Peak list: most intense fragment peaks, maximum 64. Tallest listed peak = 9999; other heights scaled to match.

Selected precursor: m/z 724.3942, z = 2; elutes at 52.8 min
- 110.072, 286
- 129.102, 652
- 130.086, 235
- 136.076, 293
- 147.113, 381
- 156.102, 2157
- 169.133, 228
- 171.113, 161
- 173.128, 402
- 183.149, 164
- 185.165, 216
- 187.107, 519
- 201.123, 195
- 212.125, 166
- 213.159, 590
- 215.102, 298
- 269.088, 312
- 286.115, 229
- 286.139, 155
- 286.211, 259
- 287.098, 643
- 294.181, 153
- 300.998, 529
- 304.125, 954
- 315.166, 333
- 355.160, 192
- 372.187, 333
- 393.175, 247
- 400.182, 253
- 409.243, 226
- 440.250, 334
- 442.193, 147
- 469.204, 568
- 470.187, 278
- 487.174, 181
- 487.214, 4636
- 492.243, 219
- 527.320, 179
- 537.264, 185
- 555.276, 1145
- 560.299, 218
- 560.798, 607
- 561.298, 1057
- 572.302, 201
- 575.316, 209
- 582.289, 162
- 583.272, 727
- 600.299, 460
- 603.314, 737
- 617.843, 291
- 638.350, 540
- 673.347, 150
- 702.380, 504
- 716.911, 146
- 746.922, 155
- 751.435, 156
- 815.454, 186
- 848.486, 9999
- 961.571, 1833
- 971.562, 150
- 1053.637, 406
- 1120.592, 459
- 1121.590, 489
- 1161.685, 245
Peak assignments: 147.113 [y1 +K], 409.243 [y3 +YV], 638.350 [y5 +TQ], 751.435 [y6 +I], 848.486 [y7 +P], 961.571 [y8 +I], 1161.685 [y9 +K[Lactyl]], 287.098 [b3 +DGN], 487.214 [b4 +K[Lactyl]], 600.299 [b5 +I], 129.102 [y1-H2O], 130.086 [y1-NH3], 269.088 [b3-H2O], 469.204 [b4-H2O], 470.187 [b4-NH3], 582.289 [b5-H2O], 583.272 [b5-NH3], 572.302 [a5], 315.166 [int NK[Lactyl]], 372.187 [int GNK[Lactyl]], 393.175 [int TQY], 440.250 [int PITQ], 492.243 [int TQYV], 603.314 [int PITQY], 702.380 [int PITQYV], 136.076 [Imm-Y]
Rank 1: DGNK[Lactyl]IPITQYVK, good
Mods: lactylation on K4; Molecular formula: C65H106N16O21; Theoretical neutral mass: 1446.7718 Da; Mass error: +1.4 ppm; Cleavages seen: 7 of 11; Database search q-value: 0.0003; Order taken from the database: D1-N3, T8-Q9, Y10-V11

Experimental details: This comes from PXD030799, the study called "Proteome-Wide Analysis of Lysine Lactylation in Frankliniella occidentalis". Biological source: Frankliniella sp. BIOUG14947-G11. Conditions of this sample: material: whole insect; extract: anti-lactyllysine immunoaffinity enrichment. The enzyme used for digestion was trypsin. The measurements used Q Exactive HF as the mass spectrometer and HCD for fragmentation.